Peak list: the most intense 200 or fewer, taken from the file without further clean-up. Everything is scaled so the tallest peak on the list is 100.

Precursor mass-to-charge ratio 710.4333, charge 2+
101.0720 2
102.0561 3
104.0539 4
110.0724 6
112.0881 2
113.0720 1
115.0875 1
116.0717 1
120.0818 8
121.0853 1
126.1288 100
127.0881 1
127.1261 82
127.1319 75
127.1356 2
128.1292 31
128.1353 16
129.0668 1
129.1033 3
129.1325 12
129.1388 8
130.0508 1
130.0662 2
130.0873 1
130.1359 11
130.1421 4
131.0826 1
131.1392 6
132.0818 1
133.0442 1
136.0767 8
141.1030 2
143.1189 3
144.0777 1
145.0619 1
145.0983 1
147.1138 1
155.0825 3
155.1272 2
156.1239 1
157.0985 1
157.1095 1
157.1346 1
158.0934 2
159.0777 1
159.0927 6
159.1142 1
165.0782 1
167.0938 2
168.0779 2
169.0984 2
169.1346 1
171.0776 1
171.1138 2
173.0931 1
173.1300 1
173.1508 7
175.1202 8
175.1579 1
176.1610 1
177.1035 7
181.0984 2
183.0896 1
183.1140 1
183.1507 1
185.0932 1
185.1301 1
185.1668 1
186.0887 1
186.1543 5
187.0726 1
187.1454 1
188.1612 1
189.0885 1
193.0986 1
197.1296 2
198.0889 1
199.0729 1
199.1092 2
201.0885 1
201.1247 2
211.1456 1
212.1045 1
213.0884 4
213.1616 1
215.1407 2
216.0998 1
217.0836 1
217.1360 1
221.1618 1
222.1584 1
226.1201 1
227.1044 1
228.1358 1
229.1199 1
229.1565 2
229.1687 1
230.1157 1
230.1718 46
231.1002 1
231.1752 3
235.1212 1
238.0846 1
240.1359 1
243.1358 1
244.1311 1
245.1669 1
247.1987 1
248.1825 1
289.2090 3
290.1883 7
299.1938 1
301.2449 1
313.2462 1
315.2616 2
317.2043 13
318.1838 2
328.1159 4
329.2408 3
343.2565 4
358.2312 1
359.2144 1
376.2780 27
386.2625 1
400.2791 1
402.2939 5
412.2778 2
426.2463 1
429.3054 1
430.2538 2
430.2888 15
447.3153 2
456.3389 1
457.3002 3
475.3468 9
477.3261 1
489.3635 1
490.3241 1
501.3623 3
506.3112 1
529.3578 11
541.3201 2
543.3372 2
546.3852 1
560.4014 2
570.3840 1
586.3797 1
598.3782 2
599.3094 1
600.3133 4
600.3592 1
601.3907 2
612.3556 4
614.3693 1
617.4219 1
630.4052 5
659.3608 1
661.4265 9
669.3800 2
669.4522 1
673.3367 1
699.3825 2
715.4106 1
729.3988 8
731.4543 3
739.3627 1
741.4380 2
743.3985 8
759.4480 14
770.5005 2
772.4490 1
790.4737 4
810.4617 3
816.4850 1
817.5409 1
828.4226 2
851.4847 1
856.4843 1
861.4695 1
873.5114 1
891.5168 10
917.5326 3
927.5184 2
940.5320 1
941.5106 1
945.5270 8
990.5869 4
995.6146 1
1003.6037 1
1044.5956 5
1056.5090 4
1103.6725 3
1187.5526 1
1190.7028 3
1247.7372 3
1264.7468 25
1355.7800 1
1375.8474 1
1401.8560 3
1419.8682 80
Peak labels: Imm-E = 102.0561; reporter = 126.1288; reporter = 127.1261; reporter = 127.1319; reporter = 127.1356; reporter = 128.1292; reporter = 128.1353; reporter = 129.1325; reporter = 129.1388; reporter = 130.1359; reporter = 130.1421; reporter = 131.1392; Imm-W = 159.0927; cleaved tag = 230.1718; cleaved tag 13C = 231.1752; a1 = 289.2090; b1 = 317.2043; y1 = 376.2780; a2 = 402.2939; b2-H2O = 412.2778; b2 = 430.2888; y2 = 475.3468; a3 = 501.3623; b3 = 529.3578; y7-H2O(2+) = 543.3372; b4 = 630.4052; y3 = 661.4265; a5 = 731.4543; b5-H2O = 741.4380; b5 = 759.4480; y4 = 790.4737; y5-H2O = 873.5114; y5 = 891.5168; a6 = 917.5326; b6-H2O = 927.5184; b6 = 945.5270; y6 = 990.5869; b7 = 1044.5956; y7 = 1103.6725; p = 1419.8682
Assignment: (+229.16)-SLVTEWVK(+229.16) [99%]
Modifications: a TMT 6/10/11-plex tag on the N-terminus and a TMT 6/10/11-plex tag on K8; Molecular formula: C61[13C]8H112N12[15N]2O17; Intensity explained: 68%; Bonds covered: 7 of 7; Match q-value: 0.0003; Protein match: Iron-sulfur cluster assembly scaffold protein IscU (iscU, Q0KCH1); Protein's organism: Cupriavidus necator; Neutral mass: 1418.852 Da; Peptide ends: one end was not made by the enzyme; Residues the ladder does not order: none

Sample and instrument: Organism: Cupriavidus necator H16. Conditions of this sample: strain: H16; material: cells. enzyme=trypsin. Run on Q Exactive. Peaks come from MaxQuant's processed lists, in which most multiply charged fragments are given as 1+.